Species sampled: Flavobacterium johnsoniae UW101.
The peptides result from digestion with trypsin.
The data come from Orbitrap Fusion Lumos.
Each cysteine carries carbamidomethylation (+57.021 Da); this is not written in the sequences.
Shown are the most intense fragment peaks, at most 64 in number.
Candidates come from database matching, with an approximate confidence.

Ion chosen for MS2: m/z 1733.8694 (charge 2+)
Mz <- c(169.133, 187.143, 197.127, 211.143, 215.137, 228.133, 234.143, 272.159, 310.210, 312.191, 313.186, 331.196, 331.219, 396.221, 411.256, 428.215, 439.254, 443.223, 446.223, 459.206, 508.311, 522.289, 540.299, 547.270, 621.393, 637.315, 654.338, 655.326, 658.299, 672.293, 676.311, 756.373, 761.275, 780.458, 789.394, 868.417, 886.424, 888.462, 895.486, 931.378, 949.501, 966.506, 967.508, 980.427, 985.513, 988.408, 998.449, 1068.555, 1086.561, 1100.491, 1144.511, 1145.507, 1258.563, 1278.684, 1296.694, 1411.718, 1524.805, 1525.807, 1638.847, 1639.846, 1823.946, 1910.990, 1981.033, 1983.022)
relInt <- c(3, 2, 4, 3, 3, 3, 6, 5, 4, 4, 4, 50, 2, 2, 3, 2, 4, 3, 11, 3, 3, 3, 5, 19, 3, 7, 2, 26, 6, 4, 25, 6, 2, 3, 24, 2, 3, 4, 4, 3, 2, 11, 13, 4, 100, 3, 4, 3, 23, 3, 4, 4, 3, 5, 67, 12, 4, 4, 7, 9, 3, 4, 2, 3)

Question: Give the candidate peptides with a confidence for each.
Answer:
#1 TIGIGNTNDEFGGPLASAINLDPLTPVIETDPSK (99%)

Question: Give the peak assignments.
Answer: 187.14 -> a2; 197.13 -> b2-18; 211.14 -> internal PL; 215.14 -> b2; 228.13 -> internal IN; 234.14 -> y2; 272.16 -> b3; 310.21 -> internal PVI; 312.19 -> internal PLT; 313.19 -> y3-18; 331.20 -> y3; 411.26 -> internal LTPV; 428.22 -> y4-18; 439.25 -> internal LDPL; 446.22 -> y4; 459.21 -> internal IETD; 508.31 -> internal PLTPV; 540.30 -> internal PVIET; 547.27 -> y5; 621.39 -> internal PLTPVI; 655.33 -> internal PVIETD; 658.30 -> y6-18; 676.31 -> y6; 789.39 -> y7; 868.42 -> b9-18; 886.42 -> b9; 888.46 -> y8; 967.51 -> y9-18; 985.51 -> y9; 1068.56 -> y10-18; 1086.56 -> y10; 1144.51 -> b11-18; 1145.51 -> b11-17; 1258.56 -> b13-18; 1278.68 -> y12-18; 1296.69 -> y12; 1411.72 -> y13; 1524.81 -> y14; 1525.81 -> y14 isotope; 1638.85 -> y15; 1639.85 -> y15 isotope; 1981.03 -> y19